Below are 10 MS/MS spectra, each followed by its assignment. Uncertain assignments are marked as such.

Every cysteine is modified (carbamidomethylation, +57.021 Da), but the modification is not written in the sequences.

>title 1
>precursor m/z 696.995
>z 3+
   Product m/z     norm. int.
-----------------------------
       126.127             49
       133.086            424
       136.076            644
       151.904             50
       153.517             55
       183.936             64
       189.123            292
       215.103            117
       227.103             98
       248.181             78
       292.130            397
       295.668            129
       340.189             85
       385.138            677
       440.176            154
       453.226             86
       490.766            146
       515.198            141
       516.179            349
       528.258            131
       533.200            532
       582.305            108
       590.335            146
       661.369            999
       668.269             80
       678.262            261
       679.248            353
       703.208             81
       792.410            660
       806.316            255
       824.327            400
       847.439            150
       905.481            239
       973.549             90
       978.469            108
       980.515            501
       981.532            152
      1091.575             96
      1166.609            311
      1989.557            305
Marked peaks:
y_2	189.123
y_5	528.258
y_9	980.515
y_9(2+)	490.766
y_11	1166.609
b_5	533.200
b_7	824.327
b_4-17	385.138
b_5-18	515.198
b_5-17	516.179
b_6-18	678.262
b_6-17	679.248
b_7-18	806.316
VD internal	215.103
PE internal	227.103
YQ internal	292.130
PEL internal	340.189
LHAM internal	453.226
PELLHA internal	661.369
immonium Y	136.076
Peptide: QTDGMYQVDAPELLHAMIG (90%)
Share of listed intensity explained: 68%
Source protein: Uncharacterized protein LOC113509034 isoform X3 (LOC113509034, A0A7E5X655)
Protein positions: 1086-1104

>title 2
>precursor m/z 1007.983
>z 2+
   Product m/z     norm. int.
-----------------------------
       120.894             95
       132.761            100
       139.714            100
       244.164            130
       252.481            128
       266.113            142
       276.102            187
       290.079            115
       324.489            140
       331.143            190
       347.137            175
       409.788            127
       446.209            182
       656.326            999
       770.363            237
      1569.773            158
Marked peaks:
y_2	244.164
y_6	656.326
y_7	770.363
y_15	1569.773
b_3	276.102
b_4	347.137
b_5	446.209
Peptide: GAM[Oxidation]AVVDGNVMAINPGEEPK (90%)
Share of listed intensity explained: 65%

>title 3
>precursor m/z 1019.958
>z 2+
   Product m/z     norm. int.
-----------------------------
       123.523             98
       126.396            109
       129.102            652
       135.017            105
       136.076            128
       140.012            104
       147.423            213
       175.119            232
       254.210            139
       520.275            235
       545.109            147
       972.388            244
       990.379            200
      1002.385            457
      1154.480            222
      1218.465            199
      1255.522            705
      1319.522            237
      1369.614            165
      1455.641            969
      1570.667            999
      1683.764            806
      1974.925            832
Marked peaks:
y_1	175.119
y_9	1218.465
y_10	1319.522
b_4	520.275
y_9-64	1154.480
y_10-64	1255.522
y_12-64	1455.641
y_13-64	1570.667
immonium Y	136.076
Peptide: KYLDSLTEEQTM[Oxidation]MYDR (45%); else KYLDSLTEEQTMM[Oxidation]YDR (40%)
Source protein: Succinate dehydrogenase assembly factor 2, mitochondrial (LOC113508291, A0A7E5X3N2)
Protein positions: 80-95

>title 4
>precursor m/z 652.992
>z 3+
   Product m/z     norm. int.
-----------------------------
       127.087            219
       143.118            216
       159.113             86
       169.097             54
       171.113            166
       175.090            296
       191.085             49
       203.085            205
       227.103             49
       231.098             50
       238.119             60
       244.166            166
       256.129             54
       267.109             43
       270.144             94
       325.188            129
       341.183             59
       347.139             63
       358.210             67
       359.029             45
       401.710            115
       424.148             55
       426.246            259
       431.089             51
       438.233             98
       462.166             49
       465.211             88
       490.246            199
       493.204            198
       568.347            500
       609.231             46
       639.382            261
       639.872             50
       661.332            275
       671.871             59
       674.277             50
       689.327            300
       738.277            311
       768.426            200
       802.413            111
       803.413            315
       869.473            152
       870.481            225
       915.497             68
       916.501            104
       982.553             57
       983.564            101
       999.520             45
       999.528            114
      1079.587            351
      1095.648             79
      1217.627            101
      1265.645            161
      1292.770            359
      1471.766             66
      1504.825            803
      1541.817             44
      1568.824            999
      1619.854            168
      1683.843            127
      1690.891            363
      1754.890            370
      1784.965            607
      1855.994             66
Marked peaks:
y_4	490.246
y_11(2+)	671.871
y_12	1471.766
y_13	1568.824
y_14	1683.843
y_15	1754.890
b_2	203.085
y_4-64	426.246
y_11-64(2+)	639.872
y_13-64	1504.825
y_14-64	1619.854
y_15-64	1690.891
a_2	175.090
Peptide: AMADPEVQQILRDPAM[Oxidation]R (90%)
Share of listed intensity explained: 35%

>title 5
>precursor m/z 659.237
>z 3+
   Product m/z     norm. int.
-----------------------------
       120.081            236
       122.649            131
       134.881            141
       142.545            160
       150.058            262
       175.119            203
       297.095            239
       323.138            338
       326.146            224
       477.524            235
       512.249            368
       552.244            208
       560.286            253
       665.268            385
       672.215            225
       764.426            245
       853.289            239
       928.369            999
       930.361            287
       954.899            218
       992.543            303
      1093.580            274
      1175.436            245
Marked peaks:
y_1	150.058
y_2	297.095
y_7	672.215
b_10	928.369
b_3-18	323.138
b_7-18	665.268
Peptide: EPNPMGGMGGMGGMGGM[Oxidation]GGM[Oxidation]M (50%)

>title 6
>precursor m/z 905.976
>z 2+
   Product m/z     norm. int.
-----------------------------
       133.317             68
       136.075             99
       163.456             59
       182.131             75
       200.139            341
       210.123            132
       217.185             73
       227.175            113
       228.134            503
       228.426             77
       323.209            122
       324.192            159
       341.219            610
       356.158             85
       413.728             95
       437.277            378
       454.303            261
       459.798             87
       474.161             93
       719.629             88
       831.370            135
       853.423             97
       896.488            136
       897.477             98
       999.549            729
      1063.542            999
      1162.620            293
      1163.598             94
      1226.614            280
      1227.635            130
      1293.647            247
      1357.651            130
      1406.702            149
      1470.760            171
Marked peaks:
y_8	853.423
y_10	1063.542
y_11	1226.614
y_12	1357.651
y_13	1470.760
b_2	228.134
b_3	341.219
b_4	454.303
b_11	1293.647
y_10-64	999.549
y_11-64	1162.620
b_2-18	210.123
b_3-18	323.209
b_3-17	324.192
b_4-17	437.277
a_2	200.139
p-17(2+)	897.477
LL internal	227.175
immonium Y	136.075
Peptide: QVLLMYPIM[Oxidation]STGNTVK (90%)
Share of listed intensity explained: 80%

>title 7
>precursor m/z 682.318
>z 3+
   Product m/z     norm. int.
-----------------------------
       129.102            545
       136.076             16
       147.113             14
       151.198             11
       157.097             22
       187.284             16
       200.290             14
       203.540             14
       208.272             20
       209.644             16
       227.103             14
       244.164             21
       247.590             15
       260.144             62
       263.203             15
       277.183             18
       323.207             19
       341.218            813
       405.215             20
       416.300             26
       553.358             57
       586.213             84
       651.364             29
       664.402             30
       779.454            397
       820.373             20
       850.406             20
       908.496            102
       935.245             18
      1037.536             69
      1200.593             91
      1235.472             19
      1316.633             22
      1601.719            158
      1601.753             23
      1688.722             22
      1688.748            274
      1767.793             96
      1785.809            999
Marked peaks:
y_1	147.113
y_3	416.300
y_4	553.358
y_4(2+)	277.183
y_6	779.454
y_7	908.496
y_8	1037.536
y_9	1200.593
y_14	1601.719
y_15	1688.748
y_16	1785.809
b_2	260.144
y_1-18	129.102
y_16-18	1767.793
EP internal	227.103
immonium Y	136.076
Peptide: MKPSGGGDDYEEPEHLRK (99%)
Share of listed intensity explained: 69%
Source protein: LOW QUALITY PROTEIN: heterogeneous nuclear ribonucleoprotein A1, A2/B1 homolog (LOC113505806, A0A7E5WUC4)
Protein positions: 1-18

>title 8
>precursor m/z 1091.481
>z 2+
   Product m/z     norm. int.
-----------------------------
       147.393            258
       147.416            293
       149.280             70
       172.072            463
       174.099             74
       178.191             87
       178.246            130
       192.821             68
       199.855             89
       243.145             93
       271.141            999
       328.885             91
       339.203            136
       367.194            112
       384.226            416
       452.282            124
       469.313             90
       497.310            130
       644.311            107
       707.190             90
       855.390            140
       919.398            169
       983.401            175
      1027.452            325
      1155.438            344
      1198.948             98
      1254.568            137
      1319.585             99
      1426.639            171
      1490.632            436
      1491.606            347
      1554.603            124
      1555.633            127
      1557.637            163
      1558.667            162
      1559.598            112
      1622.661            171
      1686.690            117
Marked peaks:
y_9	983.401
y_11	1155.438
y_15	1554.603
b_2	172.072
b_3	271.141
b_4	384.226
b_5	497.310
y_9-64	919.398
b_4-17	367.194
a_3	243.145
a_5	469.313
Peptide: GNVLLMGDNIGDAGM[Oxidation]AEGM[Oxidation]ER (90%)
Share of listed intensity explained: 42%
Source protein: 5'-nucleotidase (LOC113508579, A0A7E5X2R7)
Protein positions: 229-249

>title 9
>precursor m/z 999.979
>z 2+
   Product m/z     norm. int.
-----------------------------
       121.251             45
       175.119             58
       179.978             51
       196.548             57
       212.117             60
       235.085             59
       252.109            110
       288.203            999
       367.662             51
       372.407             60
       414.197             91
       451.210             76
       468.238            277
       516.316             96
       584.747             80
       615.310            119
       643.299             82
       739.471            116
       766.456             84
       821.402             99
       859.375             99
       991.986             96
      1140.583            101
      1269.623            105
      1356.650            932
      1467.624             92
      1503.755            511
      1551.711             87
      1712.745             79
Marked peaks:
y_1	175.119
y_2	288.203
y_4	516.316
y_6	766.456
y_9	1140.583
y_10	1269.623
y_11	1356.650
b_5	643.299
b_7	859.375
a_5	615.310
NH internal	252.109
Peptide: IMNHFSEMNEHIIDIR (99%)
Share of listed intensity explained: 58%
Source protein: Nucleolar protein 6-like (LOC113504068, A0A7E5WP85)
Protein positions: 217-232

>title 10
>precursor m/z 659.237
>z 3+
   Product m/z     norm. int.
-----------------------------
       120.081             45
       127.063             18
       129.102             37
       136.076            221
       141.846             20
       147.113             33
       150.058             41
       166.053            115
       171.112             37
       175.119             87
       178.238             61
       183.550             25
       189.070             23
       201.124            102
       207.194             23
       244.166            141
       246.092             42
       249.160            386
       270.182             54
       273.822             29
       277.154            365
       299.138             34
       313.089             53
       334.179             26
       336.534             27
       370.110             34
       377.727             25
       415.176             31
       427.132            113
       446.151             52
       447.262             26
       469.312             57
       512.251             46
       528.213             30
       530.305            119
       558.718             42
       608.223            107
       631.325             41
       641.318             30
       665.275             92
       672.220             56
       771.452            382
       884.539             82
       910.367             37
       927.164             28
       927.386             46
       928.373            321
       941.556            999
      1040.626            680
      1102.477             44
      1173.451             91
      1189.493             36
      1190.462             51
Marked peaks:
y_1	166.053
y_2	313.089
y_3	370.110
y_4	427.132
y_7	672.220
b_10	928.373
b_13	1173.451
b_7-18	665.275
Peptide: EPNPMGGMGGMGGMGGMGGM[Oxidation]M[Oxidation] (90%)
Share of listed intensity explained: 15%
Source protein: Heat shock protein 60 (LOC113503680, A0A7E5WLA2)
Protein positions: 552-572

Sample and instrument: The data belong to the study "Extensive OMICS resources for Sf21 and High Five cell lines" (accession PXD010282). The study's record names Spodoptera frugiperda and Trichoplusia ni. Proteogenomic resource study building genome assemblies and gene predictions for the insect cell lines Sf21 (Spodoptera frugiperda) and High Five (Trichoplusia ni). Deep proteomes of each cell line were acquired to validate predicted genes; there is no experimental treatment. Protease for the digest: trypsin. Fragments with a clear isotope pattern were recalculated as singly charged ions.